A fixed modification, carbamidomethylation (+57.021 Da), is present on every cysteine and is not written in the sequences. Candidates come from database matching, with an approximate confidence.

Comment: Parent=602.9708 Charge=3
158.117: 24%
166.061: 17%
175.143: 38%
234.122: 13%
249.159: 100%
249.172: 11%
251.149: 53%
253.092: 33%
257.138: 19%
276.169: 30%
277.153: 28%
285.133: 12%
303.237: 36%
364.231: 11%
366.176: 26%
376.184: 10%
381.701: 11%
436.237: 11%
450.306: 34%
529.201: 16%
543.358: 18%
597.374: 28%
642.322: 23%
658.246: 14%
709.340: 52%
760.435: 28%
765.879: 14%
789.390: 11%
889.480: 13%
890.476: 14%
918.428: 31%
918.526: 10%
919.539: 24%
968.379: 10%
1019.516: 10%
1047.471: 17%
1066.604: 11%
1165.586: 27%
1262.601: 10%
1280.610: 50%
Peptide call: YIIHDFEEYFFKK[+28.0313] (probable)
Modified residues: dimethylation on K13
Calculated monoisotopic mass: 1805.9029 Da
Share of listed intensity explained: 80%
Protein match: Nicotinamide phosphoribosyltransferase (Fjoh_0745, A5FLZ1)
Neutral mass: 1805.891 Da
Order taken from the database: Y1-I2
Matched peaks:
y1-NH3 158.117
y1 175.143
a2 249.159
int. IH 251.149
int. HD 253.092
int. FK 276.169
b2 277.153
y2 303.237
int. IIH 364.231
int. IHD 366.176
y6-H2O++ 436.237
y3 450.306
int. HDFE 529.201
y4 597.374
b5 642.322
y10++ 709.340
y5 760.435
y11++ 765.879
b6 789.390
y6 889.480
y6 isotope 890.476
b7 918.428
b8 1047.471
y8 1165.586
y9-H2O 1262.601
y9 1280.610

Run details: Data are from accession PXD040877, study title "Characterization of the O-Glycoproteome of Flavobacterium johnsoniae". The biological material was derived from Flavobacterium johnsoniae UW101. Proteolytic enzyme: trypsin. The mass spectrometer used for acquisition was Orbitrap Fusion Lumos.